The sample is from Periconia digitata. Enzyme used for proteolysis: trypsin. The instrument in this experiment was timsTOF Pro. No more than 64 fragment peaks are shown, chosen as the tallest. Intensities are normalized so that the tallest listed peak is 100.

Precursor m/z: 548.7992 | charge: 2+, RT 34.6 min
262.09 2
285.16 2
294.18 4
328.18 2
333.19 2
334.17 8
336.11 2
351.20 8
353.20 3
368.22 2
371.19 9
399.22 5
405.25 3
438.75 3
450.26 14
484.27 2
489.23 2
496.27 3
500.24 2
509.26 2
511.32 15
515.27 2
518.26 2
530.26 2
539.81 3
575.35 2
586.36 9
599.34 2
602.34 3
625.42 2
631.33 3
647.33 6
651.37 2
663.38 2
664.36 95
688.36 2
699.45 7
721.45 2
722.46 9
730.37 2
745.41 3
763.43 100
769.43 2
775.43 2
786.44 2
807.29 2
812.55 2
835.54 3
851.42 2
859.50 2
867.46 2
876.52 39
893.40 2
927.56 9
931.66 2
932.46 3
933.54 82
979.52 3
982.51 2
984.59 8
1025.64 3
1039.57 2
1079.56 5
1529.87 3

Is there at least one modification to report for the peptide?
No, none.

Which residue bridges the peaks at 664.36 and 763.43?
Gap 99.07: valine (V), residue mass 99.07.

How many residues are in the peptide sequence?
The peptide has 10 residues.

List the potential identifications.
YGLVDVVGFK
ID confidence: 0.99

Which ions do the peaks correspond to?
294.18 [y2], 351.20 [y3], 450.26 [y4], 664.36 [y6], 763.43 [y7], 876.52 [y8], 438.75 [y8^2+], 933.54 [y9], 334.17 [b3], 647.33 [b6], 333.19 [y3-H2O], 745.41 [y7-H2O], 859.50 [y8-NH3], 530.26 [b5-H2O], 328.18 [int. LVD]